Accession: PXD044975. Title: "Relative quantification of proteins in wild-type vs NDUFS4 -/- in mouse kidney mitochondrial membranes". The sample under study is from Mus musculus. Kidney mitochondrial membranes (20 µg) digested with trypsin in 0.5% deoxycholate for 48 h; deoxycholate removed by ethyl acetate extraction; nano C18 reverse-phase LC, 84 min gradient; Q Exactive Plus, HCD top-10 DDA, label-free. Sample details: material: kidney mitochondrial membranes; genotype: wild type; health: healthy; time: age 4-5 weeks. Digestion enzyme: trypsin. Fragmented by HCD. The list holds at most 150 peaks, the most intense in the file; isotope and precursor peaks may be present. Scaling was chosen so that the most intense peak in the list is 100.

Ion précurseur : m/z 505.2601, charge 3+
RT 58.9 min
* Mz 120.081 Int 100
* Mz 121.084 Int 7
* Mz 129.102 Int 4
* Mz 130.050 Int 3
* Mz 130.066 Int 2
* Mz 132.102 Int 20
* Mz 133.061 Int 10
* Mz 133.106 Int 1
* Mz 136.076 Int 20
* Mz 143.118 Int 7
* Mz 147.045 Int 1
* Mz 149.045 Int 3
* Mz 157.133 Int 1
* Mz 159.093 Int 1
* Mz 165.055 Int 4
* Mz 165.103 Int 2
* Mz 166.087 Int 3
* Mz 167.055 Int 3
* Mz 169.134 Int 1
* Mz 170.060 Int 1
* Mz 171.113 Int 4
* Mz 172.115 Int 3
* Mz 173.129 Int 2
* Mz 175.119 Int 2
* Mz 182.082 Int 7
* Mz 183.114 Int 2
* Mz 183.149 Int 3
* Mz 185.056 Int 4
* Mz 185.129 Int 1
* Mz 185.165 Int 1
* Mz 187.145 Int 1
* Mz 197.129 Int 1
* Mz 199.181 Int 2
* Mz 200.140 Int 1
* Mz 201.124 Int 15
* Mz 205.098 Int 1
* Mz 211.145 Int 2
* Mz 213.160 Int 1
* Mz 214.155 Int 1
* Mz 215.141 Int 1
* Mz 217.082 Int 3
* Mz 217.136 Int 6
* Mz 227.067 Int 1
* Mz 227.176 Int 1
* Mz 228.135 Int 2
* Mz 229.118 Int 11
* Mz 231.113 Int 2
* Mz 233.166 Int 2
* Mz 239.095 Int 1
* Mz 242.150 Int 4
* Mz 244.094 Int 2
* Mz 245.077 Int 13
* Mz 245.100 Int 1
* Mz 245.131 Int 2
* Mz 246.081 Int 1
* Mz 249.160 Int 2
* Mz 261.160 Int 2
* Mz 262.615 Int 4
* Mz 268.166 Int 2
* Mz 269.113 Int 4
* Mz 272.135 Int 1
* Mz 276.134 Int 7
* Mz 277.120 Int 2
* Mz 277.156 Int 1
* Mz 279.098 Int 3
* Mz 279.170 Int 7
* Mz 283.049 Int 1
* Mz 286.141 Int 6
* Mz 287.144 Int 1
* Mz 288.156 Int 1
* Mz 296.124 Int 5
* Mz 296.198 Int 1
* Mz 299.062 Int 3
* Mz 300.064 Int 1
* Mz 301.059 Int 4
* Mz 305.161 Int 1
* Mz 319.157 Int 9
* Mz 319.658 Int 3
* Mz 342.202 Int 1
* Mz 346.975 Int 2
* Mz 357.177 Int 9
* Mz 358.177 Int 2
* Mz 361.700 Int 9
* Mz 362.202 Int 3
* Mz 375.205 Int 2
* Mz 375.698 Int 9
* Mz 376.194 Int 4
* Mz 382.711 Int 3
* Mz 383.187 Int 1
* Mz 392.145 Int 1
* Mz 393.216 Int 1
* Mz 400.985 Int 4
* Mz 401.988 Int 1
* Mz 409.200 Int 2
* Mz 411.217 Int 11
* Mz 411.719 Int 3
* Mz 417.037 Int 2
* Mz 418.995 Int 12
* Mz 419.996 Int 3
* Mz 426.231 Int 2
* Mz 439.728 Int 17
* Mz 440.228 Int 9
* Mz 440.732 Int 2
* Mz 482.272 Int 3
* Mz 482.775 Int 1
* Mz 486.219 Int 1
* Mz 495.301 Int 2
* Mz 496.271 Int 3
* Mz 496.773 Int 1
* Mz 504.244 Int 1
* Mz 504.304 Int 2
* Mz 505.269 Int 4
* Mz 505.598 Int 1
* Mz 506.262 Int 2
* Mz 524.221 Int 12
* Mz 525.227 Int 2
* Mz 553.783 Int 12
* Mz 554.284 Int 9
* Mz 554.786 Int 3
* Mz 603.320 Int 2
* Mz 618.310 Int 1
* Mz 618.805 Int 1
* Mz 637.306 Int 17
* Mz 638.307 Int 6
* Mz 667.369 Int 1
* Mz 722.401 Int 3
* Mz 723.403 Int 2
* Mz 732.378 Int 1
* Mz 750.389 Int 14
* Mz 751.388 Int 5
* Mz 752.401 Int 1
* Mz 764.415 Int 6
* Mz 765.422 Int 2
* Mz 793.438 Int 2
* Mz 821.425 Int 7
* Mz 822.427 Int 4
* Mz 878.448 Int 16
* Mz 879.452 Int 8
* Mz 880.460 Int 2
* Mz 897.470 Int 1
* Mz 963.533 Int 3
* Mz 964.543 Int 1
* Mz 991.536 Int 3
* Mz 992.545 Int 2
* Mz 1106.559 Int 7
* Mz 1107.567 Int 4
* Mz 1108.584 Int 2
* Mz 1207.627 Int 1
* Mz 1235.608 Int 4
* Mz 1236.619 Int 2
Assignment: DRHDLIAGIDEFL 0.99
Molecular formula: C67H104N18O22
Backbone bonds with an ion: 11 of 12
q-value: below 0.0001
Organism: Mus musculus
Specificity: one end was not made by the enzyme
Order not shown by the fragments: D1-R2
Annotation: imm(F) at 120.081, imm(F) isotope at 121.084, y(1) at 132.102, y(1) isotope at 133.106, internal GI-CO at 143.118, internal IA-CO at 157.133, internal GI at 171.113, internal IA at 185.129, internal LI-CO at 199.181, internal DL-CO at 201.124, b(3) 2+ at 205.098, internal DE-CO at 217.082, internal DE-H2O at 227.067, internal LI at 227.176, internal DL at 229.118, internal IAG at 242.150, internal DE at 245.077, internal DE isotope at 246.081, y(2)-H2O at 261.160, b(4) 2+ at 262.615, b(2) at 272.135, internal EF at 277.120, y(2) at 279.170, internal GID at 286.141, internal GID isotope at 287.144, b(5) 2+ at 319.157, b(5) 2+ isotope at 319.658, internal DLI at 342.202, internal AGID at 357.177, internal AGID isotope at 358.177, b(6) 2+ at 375.698, internal DEF at 392.145, b(7) 2+ at 411.217, b(7) 2+ isotope at 411.719, b(8) 2+ at 439.728, b(8) 2+ isotope at 440.228, b(8) 2+ 2nd isotope at 440.732, b(9) 2+ at 496.271, b(9) 2+ isotope at 496.773, b(4) at 524.221, b(4) isotope at 525.227, b(10) 2+ at 553.783, b(10) 2+ isotope at 554.284, b(10) 2+ 2nd isotope at 554.786, b(11) 2+ at 618.310, b(5) at 637.306, b(5) isotope at 638.307, b(6)-H2O at 732.378, b(6) at 750.389, b(6) isotope at 751.388, b(7) at 821.425, b(7) isotope at 822.427, b(8) at 878.448, b(8) isotope at 879.452, b(8) 2nd isotope at 880.460, a(9) at 963.533, a(9) isotope at 964.543, b(9) at 991.536, b(9) isotope at 992.545, b(10) at 1106.559, b(10) isotope at 1107.567, b(11) at 1235.608, b(11) isotope at 1236.619